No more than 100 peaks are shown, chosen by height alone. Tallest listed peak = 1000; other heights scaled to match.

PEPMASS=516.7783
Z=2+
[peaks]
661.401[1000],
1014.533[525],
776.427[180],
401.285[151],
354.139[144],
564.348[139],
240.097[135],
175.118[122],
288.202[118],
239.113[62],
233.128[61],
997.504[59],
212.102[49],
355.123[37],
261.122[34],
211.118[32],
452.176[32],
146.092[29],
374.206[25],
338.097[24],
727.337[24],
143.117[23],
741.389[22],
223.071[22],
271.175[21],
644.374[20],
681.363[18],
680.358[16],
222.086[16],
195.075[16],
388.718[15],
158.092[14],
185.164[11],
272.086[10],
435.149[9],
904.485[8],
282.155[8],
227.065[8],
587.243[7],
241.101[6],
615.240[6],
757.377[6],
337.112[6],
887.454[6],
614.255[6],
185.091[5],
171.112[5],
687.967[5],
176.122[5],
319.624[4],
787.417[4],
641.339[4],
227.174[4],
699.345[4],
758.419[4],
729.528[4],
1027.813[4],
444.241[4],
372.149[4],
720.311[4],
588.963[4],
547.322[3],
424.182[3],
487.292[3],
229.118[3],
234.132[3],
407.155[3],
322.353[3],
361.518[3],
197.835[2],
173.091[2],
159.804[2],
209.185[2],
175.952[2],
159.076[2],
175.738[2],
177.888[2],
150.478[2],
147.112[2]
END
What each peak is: 175.118 = y1, 288.202 = y2, 401.285 = y3, 564.348 = y4, 661.401 = y5, 776.427 = y6, 388.718 = y6^2, 904.485 = y7, 372.149 = b3, 158.092 = y1-NH3, 271.175 = y2-NH3, 547.322 = y4-NH3, 644.374 = y5-NH3, 758.419 = y6-H2O, 887.454 = y7-NH3, 239.113 = b2-H2O, 240.097 = b2-NH3, 354.139 = b3-H2O, 355.123 = b3-NH3, 452.176 = b4-NH3, 614.255 = b5-H2O, 615.240 = b5-NH3, 727.337 = b6-H2O, 227.174 = internal LL, 233.128 = internal PY-CO, 261.122 = internal PY, 374.206 = internal PYL, 487.292 = internal PYLL, 176.122 = y1 iso1, 234.132 = internal PY-CO iso1, 241.101 = b2-NH3 iso1
Top candidate: QQDPYLLR
ID confidence: very high
Mods: none | Chemical formula: C46H73N13O14 | Cleavages seen: 7 of 7 | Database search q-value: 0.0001 | Protein: Transducin beta-like protein 2 (Tbl2, Q9R099) | Residues the ladder does not order: none

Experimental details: Organism(s): Mus musculus. Recorded for this sample: material: RNA pull-down eluate from differentiated neuronal cell lysate; extract: desthiobiotinylated RNA affinity purification. Cleaved with trypsin. Instrument of acquisition: Q Exactive HF. Processing: isotope clusters collapsed and converted to charge 1; other peaks left as measured.